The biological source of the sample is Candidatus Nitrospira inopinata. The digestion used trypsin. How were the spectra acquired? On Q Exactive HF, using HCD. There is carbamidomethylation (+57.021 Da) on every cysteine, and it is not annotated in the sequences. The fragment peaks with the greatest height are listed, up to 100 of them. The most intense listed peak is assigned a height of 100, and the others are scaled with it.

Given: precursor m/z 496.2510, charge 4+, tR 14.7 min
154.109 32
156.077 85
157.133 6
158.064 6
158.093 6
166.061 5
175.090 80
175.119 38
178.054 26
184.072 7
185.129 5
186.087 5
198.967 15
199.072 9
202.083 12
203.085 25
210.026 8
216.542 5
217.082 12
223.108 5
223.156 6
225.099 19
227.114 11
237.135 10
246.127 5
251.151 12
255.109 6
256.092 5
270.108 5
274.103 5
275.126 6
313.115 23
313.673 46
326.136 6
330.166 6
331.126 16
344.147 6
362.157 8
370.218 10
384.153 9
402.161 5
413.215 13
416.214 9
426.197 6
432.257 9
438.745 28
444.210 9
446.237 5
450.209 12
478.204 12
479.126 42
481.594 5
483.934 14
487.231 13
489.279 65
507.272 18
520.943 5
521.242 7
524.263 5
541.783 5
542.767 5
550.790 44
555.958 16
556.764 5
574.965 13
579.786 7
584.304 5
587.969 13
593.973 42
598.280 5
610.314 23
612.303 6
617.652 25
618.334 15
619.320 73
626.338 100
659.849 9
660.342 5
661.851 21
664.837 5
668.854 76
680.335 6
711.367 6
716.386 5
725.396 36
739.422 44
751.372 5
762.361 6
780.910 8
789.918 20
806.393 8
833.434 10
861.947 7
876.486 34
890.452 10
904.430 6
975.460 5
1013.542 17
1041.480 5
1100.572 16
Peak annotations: 175.119 y1 | 432.257 y4 | 489.279 y5 | 626.338 y6 | 313.673 y6++ | 739.422 y7 | 370.218 y7++ | 876.486 y8 | 438.745 y8++ | 1013.542 y9 | 507.272 y9++ | 1100.572 y10 | 550.790 y10++ | 619.320 y11++ | 413.215 y11+++ | 668.854 y12++ | 446.237 y12+++ | 725.396 y13++ | 483.934 y13+++ | 789.918 y14++ | 833.434 y15++ | 555.958 y15+++ | 861.947 y16++ | 574.965 y16+++ | 890.452 y17++ | 593.973 y17+++ | 617.652 y18+++ | 203.085 b2 | 904.430 b18++ | 158.093 y1-NH3 | 541.783 y10-H2O++ | 610.314 y11-H2O++ | 659.849 y12-H2O++ | 660.342 y12-NH3++ | 716.386 y13-H2O++ | 780.910 y14-H2O++ | 175.090 a2 | 184.072 internal GGS-H2O | 186.087 internal AGG | 199.072 internal SE-H2O | 202.083 internal GGS | 217.082 internal SE | 223.156 internal HL-CO | 225.099 internal HS | 237.135 internal VH | 251.151 internal HL | 256.092 internal GSE-H2O | 274.103 internal GSE | 275.126 internal HH | 330.166 internal SEI | 331.126 internal GGSE | 344.147 internal HSH-H2O | 362.157 internal HSH
Proposed peptides:
#1 MAGGSEIVHSHHLHGGSIR, probability 99%
PTMs: none
Elemental formula: C83H132N30O25S
Monoisotopic mass: 1980.9701 Da
Cleavages seen: 16 of 18
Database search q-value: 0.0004
Protein match: Plastocyanin-like domain-containing protein (NITINOP_0728, A0A0S4KMV8)
Position in protein: 410-428
Organism: Candidatus Nitrospira
Observed mass: 1980.975 Da